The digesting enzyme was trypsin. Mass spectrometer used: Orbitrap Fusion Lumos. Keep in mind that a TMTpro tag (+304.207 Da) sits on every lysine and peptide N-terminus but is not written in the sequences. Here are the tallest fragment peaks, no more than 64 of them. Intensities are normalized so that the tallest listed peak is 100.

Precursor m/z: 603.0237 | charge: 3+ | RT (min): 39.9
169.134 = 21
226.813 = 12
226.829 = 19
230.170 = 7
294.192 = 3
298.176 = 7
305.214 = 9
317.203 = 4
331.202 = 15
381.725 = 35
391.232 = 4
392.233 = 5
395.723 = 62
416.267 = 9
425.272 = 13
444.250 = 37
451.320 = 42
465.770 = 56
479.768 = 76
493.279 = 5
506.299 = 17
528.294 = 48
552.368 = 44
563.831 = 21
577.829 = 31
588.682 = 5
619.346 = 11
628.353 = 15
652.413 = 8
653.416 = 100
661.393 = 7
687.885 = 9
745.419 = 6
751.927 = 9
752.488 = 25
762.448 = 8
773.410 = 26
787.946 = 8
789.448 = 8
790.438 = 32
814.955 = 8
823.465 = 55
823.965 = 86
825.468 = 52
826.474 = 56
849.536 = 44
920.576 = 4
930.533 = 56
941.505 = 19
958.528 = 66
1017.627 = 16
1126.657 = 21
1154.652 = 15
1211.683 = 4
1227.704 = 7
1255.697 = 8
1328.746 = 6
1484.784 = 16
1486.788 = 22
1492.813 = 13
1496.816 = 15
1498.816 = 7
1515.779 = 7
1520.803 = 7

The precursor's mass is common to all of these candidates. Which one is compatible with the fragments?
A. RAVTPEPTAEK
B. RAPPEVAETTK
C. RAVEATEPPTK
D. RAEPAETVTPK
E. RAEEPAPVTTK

It's E: RAEEPAPVTTK.

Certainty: 99%
Peak labels: 298.18: internal-PVT, 305.21: intact tag, 331.20: b3^2, 395.72: b4^2, 416.27: y5-H2O^2, 425.27: y5^2, 444.25: b5^2, 451.32: y1, 479.77: b6^2, 528.29: b7^2, 552.37: y2, 577.83: b8^2, 619.35: b9-H2O^2, 628.35: b9^2, 653.42: y3, 661.39: b3, 752.49: y4, 762.45: a4, 773.41: b4-NH3, 790.44: b4, 849.54: y5, 920.58: y6, 930.53: a6, 941.51: b6-NH3, 958.53: b6, 1017.63: y7, 1126.66: a8, 1154.65: b8, 1227.70: a9, 1255.70: b9, 1328.75: y10-H2O